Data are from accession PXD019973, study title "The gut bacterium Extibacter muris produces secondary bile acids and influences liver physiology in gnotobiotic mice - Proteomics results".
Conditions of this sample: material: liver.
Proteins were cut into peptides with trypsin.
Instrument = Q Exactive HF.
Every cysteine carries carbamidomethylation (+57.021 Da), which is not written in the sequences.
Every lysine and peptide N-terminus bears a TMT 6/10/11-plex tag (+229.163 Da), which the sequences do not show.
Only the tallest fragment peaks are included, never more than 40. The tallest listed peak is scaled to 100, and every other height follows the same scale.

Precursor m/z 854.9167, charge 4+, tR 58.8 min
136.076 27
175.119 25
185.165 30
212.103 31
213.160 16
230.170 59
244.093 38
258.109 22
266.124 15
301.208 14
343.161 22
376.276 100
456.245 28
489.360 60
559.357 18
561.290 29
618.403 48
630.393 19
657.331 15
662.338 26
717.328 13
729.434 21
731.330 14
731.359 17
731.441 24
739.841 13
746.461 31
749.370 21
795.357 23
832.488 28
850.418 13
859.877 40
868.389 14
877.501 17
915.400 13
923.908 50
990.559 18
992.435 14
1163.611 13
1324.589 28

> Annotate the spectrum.
376.276 → y1 +K
489.360 → y2 +L
618.403 → y3 +E
746.461 → y4 +Q
877.501 → y5 +M
301.208 → b1 +A
561.290 → b3 +ME
662.338 → b4 +T
749.370 → b5 +S
850.418 → b6 +T
1324.589 → b11
731.330 → b12²⁺ +H
795.357 → b13²⁺ +Q
859.877 → b14²⁺ +E
923.908 → b15²⁺ +Q
992.435 → b16²⁺ +H
729.434 → y4-NH3
731.359 → b5-H2O
915.400 → b15-NH3²⁺
258.109 → int QE
266.124 → int HQ
230.170 → tag ion

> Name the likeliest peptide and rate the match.
AMETSTQSSGDHQEQHISVQEMQELK (confidence 99%)